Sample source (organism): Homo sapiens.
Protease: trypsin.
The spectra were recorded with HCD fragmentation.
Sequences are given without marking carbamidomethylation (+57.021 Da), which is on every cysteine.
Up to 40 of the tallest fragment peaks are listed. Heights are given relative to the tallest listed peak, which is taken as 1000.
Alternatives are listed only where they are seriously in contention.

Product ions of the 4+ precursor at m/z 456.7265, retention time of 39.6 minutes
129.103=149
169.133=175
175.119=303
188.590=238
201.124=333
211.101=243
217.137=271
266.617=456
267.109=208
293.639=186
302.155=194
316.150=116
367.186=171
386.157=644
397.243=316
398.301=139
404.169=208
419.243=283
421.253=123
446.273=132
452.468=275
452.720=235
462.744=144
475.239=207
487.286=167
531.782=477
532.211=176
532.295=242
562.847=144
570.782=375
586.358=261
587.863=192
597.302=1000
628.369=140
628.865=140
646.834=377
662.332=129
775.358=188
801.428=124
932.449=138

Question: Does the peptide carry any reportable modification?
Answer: No, there is none to report.

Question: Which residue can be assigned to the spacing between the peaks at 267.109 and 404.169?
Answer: Difference 137.060, in line with histidine (H) (residue mass 137.059).

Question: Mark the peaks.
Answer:
175.119	y1
211.101	b5+++
266.617	b4++
267.109	b2
316.150	b5++
386.157	b3-H2O
404.169	b3
419.243	y3
452.468	parent-NH3++++
452.720	parent-NH3++++ isotope
475.239	y7++
531.782	y8++
597.302	y9++
646.834	y10++
662.332	y5
932.449	y7-NH3

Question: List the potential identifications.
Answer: HEHQVMLMRQDLMR
How sure: 0.99
Alternative assignments: none close

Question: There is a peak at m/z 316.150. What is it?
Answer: m/z 316.150 = b5++; the first 5 residues (HEHQV), charge 2+.